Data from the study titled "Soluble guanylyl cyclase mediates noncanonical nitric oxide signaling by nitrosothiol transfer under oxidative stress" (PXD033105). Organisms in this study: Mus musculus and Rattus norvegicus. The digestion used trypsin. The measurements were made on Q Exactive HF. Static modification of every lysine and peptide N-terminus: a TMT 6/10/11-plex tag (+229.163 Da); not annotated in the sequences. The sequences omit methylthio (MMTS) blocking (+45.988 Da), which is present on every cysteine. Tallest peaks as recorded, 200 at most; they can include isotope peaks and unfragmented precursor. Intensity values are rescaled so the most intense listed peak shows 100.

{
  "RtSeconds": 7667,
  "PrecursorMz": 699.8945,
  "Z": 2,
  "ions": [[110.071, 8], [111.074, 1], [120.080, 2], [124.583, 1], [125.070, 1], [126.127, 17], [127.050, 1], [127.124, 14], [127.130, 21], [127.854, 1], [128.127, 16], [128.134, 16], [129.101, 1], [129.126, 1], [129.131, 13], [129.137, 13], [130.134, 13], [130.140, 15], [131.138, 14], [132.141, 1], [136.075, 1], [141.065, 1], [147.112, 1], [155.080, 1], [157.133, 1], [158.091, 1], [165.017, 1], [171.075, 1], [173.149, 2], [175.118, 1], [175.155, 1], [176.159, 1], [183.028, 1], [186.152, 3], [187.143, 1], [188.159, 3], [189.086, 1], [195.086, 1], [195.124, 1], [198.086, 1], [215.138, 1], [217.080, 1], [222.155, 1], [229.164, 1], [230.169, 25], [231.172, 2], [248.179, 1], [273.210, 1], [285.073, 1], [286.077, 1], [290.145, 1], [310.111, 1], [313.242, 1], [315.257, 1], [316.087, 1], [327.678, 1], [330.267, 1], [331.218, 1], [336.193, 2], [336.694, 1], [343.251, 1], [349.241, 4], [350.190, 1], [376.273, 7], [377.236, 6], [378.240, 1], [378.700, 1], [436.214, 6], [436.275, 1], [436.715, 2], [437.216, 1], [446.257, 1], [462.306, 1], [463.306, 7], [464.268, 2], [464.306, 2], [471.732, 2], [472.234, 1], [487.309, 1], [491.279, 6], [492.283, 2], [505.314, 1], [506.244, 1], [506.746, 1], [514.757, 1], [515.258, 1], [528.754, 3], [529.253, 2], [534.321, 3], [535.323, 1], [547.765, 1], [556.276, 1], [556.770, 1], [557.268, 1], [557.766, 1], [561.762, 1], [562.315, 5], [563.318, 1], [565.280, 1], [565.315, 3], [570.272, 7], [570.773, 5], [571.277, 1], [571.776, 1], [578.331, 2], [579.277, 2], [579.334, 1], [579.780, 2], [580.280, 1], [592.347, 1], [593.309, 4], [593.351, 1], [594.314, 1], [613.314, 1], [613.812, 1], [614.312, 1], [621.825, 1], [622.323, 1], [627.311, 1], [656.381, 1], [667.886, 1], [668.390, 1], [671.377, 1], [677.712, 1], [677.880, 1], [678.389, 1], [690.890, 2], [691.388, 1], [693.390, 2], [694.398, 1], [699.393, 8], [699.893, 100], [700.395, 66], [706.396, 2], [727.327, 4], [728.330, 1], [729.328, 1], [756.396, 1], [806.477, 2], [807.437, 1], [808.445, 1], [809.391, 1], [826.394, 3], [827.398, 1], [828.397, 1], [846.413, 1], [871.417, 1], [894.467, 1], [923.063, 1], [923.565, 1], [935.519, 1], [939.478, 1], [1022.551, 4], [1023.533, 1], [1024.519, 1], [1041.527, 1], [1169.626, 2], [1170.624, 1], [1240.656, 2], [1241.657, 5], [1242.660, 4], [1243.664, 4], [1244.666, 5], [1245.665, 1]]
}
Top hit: FSELTSEK - 0.99
Elemental formula: C57[13C]8H105N11[15N]2O20; Mass error: -4.5 ppm; Intensity explained: 71%; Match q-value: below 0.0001; Measured neutral mass: 1397.774 Da
Assignments:
376.273: y1 +K
505.314: y2 +E
592.347: y3 +S
693.390: y4 +T
806.477: y5 +L
935.519: y6 +E
1022.551: y7 +S
377.236: b1 +F
464.268: b2 +S
593.309: b3 +E
706.396: b4 +L
807.437: b5 +T
894.467: b6 +S
487.309: y2-H2O
446.257: b2-H2O
349.241: a1
436.275: a2
565.315: a3
690.890: parent-H2O^2
699.893: parent^2
120.080: imm. F
230.169: tag ion
126.127: reporter
127.124: reporter
127.130: reporter
128.127: reporter
128.134: reporter
129.126: reporter
129.131: reporter
129.137: reporter
130.134: reporter
130.140: reporter
131.138: reporter
132.141: reporter+i
231.172: tag ion+i
378.240: b1+i
593.351: y3+i
594.314: b3+i
691.388: parent-H2O^2+i
694.398: y4+i
700.395: parent^2+i
808.445: b5+i